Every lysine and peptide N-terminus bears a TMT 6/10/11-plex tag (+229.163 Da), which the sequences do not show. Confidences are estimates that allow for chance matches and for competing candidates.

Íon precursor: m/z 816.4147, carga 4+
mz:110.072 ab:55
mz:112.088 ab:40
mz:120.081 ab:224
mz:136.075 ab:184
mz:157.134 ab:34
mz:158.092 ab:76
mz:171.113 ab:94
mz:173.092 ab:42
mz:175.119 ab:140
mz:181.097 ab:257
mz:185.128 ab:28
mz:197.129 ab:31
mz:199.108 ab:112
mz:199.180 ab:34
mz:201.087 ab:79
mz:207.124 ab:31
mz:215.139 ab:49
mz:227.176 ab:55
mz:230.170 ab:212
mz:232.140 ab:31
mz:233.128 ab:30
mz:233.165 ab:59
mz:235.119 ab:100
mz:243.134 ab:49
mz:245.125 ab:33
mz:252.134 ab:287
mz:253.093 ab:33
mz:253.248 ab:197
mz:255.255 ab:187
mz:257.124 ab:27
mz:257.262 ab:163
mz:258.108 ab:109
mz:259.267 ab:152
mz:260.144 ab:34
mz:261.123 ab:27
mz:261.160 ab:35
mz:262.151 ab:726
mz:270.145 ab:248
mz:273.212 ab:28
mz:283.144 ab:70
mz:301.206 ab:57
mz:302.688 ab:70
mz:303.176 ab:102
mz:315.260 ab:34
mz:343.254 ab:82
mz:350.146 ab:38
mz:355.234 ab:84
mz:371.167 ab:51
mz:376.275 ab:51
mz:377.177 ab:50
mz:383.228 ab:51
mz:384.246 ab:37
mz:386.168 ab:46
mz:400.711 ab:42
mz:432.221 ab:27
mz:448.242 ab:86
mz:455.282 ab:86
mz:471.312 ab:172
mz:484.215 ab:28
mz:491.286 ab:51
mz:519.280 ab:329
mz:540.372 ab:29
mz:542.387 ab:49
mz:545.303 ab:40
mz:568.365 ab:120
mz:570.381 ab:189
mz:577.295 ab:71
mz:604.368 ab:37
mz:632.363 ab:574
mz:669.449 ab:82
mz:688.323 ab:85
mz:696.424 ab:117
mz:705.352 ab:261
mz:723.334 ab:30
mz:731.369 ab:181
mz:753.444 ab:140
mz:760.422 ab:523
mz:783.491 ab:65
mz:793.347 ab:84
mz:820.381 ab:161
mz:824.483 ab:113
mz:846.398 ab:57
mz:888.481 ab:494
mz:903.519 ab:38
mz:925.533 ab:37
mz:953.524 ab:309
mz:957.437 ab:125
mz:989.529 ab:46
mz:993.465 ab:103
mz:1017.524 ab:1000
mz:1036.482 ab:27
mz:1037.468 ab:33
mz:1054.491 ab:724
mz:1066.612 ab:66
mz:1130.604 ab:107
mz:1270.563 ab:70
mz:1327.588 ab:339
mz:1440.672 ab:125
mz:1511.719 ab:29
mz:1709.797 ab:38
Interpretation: AM[Oxidation]ALQGAEILFYPTAIGSEPHDQSIDSR
P(correct): 99%
Formula: C140[13C]4H225N36[15N]O47S; Precursor error: +3.6 ppm; Bond coverage: 21 of 27; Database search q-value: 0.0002
Peak labels: 110.072 Imm-H | 112.088 Imm-R-NH3 | 120.081 Imm-F | 136.075 Imm-Y | 157.134 AL-CO internal | 158.092 y1-NH3 | 171.113 IG internal | 173.092 TA internal | 175.119 y1 | 181.097 PT-H2O internal | 185.128 AL internal | 199.108 PT internal | 199.180 IL-CO internal | 201.087 AE internal | 207.124 PH-CO internal | 215.139 EI-CO internal | 227.176 IL internal | 230.170 intact tag | 233.128 YP-CO internal | 233.165 LF-CO internal | 235.119 PH internal | 243.134 EI internal | 245.125 y2-NH3 | 252.134 PTA-H2O internal | 253.093 HD internal | 257.124 QGA internal | 258.108 GAE internal | 261.123 YP internal | 261.160 LF internal | 262.151 y2 | 270.145 PTA internal | 273.212 a1 | 301.206 b1 | 350.146 PHD internal | 377.177 y3 | 383.228 PTAI internal | 384.246 b2-CH4SO | 386.168 QGAE internal | 448.242 b2 | 455.282 b3-CH4SO | 491.286 a3 | 519.280 b3 | 568.365 b4-CH4SO | 577.295 y5 | 604.368 a4 | 632.363 b4 | 688.323 y6-NH3 | 696.424 b5-CH4SO | 705.352 y6 | 753.444 b6-CH4SO | 760.422 b5 | 820.381 y7 | 824.483 b7-CH4SO | 846.398 y16-H2O²⁺ | 888.481 b7 | 953.524 b8-CH4SO | 957.437 y8 | 989.529 a8 | 1017.524 b8 | 1036.482 y9-H2O | 1037.468 y9-NH3 | 1054.491 y9 | 1066.612 b9-CH4SO | 1130.604 b9 | 1270.563 y11 | 1327.588 y12 | 1440.672 y13 | 1511.719 y14 | 1709.797 y16

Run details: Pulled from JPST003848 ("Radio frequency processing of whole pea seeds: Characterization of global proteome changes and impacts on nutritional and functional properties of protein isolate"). Origin (species): Lathyrus oleraceus subsp. oleraceus. Sample details: material: seed protein isolate. The proteins had been digested by trypsin. The experiment used Q Exactive as its mass spectrometer.